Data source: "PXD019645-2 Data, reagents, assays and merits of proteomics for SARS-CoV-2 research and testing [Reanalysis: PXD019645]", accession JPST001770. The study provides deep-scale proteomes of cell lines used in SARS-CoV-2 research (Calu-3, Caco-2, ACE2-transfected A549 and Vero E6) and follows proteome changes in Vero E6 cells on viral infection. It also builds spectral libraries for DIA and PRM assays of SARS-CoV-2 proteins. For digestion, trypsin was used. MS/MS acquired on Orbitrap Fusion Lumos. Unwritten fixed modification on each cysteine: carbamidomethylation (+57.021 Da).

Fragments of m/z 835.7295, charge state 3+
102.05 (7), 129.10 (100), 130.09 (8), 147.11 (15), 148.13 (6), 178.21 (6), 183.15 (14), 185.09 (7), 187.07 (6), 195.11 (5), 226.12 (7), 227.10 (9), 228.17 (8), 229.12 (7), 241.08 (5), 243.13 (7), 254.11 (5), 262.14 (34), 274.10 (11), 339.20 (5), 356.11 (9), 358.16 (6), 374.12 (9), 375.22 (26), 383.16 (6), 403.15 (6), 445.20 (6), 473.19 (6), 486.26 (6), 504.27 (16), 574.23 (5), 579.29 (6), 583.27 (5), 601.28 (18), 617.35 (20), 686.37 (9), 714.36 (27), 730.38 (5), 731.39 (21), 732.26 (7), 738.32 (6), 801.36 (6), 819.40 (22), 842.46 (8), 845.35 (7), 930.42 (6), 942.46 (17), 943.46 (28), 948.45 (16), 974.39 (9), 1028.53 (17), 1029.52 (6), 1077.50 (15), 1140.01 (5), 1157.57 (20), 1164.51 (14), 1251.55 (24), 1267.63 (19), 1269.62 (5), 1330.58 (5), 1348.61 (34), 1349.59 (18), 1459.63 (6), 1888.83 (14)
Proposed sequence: KVEEDLKADEPSSEESDLEIDK, 0.99
PTMs: none
Elemental formula: C104H169N25O46
Monoisotopic mass: 2504.1654 Da
Mass error: +0.5 ppm
Backbone bonds with an ion: 16 of 21
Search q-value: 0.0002
Order taken from the database: K1-V2, A8-D9, S16-D17
Annotation: 102.05 [Imm-E], 129.10 [y1-H2O], 130.09 [y1-NH3], 147.11 [y1], 185.09 [internal-PS], 187.07 [internal-AD], 227.10 [internal-EP], 228.17 [b2], 229.12 [internal-VE], 243.13 [internal-LE], 262.14 [y2], 339.20 [b3-H2O], 356.11 [internal-EED-H2O], 358.16 [internal-VEE], 374.12 [internal-EED], 375.22 [y3], 486.26 [b4], 504.27 [y4], 579.29 [b10++], 583.27 [b5-H2O], 601.28 [b5], 617.35 [y5], 714.36 [b6], 819.40 [y7], 842.46 [b7], 948.45 [y8], 1028.53 [b9], 1077.50 [y9], 1157.57 [b10], 1251.55 [y11], 1348.61 [y12], 1888.83 [b17]